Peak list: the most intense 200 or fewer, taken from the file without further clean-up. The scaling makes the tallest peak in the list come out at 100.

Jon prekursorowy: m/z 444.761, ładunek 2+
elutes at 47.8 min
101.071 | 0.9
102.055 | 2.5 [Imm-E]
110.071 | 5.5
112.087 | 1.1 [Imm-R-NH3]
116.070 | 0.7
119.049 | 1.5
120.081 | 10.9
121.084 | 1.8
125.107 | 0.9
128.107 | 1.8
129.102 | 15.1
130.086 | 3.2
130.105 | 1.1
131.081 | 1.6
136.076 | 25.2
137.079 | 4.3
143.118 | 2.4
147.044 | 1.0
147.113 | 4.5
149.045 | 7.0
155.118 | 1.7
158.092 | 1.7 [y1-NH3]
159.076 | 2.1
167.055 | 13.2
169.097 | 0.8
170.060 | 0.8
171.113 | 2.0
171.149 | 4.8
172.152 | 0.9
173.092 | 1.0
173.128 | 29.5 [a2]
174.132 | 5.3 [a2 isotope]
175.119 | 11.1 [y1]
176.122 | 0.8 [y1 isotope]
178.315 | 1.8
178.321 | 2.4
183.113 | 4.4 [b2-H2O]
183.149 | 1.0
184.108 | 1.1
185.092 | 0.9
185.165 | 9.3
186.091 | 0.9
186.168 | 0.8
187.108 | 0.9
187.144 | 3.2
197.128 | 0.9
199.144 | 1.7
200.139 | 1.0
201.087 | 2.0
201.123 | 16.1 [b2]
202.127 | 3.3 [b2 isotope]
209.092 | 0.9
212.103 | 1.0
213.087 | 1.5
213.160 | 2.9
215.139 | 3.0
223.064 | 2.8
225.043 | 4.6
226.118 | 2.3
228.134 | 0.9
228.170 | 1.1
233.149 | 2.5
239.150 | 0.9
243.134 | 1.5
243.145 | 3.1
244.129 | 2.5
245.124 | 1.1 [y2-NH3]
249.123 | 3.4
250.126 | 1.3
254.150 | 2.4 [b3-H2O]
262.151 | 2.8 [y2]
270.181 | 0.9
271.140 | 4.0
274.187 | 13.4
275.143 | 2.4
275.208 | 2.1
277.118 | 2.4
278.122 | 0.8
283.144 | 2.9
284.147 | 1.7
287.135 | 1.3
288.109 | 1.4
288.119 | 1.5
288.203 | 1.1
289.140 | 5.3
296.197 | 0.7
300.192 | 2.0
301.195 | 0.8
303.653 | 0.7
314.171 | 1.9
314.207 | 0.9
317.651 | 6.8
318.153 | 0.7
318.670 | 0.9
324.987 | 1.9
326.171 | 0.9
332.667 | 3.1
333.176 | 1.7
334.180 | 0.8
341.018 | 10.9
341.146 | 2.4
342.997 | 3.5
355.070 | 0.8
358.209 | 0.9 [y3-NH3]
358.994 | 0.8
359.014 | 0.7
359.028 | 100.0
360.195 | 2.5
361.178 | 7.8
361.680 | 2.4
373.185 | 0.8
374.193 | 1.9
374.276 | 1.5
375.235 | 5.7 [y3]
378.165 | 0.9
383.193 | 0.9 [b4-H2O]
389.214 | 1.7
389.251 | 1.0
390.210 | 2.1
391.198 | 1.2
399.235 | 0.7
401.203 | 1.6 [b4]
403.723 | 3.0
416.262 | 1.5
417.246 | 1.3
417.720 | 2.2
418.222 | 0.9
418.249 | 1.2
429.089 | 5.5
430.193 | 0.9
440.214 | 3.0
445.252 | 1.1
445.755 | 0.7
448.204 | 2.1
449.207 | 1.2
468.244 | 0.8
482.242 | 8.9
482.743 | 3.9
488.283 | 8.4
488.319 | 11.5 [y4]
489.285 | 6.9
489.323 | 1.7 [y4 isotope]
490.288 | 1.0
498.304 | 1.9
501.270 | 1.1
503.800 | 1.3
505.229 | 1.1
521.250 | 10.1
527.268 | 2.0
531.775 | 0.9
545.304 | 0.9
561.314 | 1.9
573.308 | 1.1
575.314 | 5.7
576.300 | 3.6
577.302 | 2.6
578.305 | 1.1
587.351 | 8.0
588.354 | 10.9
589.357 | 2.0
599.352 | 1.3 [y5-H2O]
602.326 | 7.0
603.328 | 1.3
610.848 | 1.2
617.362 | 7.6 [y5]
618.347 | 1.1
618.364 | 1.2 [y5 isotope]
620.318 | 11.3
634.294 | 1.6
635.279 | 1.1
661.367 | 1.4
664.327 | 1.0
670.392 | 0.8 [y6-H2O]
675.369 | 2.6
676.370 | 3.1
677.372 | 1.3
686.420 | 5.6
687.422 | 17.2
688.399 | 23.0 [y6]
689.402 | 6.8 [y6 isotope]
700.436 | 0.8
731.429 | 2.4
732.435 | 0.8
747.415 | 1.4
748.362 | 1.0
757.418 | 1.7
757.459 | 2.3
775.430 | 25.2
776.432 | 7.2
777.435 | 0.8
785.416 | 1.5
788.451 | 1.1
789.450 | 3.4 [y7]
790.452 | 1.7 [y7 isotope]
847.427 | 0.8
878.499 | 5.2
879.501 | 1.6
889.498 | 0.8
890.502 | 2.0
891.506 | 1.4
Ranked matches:
- VTAELISR - tentative
- VTAELLSR - tentative

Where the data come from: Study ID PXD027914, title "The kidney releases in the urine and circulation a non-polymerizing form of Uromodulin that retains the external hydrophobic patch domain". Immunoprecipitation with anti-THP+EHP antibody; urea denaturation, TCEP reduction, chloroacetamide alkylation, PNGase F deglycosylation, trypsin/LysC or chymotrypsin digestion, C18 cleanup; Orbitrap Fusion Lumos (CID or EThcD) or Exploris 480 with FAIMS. Proteolysis was carried out with trypsin. Fragmented using HCD.